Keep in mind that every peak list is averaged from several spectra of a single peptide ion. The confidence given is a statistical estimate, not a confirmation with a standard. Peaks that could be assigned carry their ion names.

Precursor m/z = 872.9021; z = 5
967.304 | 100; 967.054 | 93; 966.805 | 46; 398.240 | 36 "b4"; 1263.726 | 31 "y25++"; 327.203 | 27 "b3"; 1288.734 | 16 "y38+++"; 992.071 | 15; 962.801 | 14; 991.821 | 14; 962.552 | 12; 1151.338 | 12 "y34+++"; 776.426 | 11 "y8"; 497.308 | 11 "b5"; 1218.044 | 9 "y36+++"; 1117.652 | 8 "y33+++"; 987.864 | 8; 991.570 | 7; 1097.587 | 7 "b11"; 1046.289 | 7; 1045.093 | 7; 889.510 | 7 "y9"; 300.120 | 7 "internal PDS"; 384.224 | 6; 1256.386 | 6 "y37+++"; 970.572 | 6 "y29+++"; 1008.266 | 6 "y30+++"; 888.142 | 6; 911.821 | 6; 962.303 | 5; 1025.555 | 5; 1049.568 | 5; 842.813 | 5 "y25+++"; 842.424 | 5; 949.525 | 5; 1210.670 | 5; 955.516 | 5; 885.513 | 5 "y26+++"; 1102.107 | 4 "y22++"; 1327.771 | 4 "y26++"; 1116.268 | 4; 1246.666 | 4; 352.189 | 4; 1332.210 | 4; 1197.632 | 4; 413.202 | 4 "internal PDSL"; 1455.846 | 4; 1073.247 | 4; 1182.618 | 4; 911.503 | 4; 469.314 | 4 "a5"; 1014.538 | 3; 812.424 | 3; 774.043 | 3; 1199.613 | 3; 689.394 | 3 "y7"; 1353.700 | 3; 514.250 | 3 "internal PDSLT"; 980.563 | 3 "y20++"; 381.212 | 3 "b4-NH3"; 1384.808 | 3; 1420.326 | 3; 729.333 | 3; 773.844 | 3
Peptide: NVIAVPDSLTSQLLAALKPLIDQGGLSRISVTSLISASAQGKK
Conf.: probable, 90%
Lower-ranked matches: none found
PTMs: none
Elemental formula: C192H335N53O61
Backbone bonds with an ion: 17 of 42
From protein: USG-1 protein (usg, P08390)

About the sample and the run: Taxonomy: Escherichia coli. Fragmentation: HCD.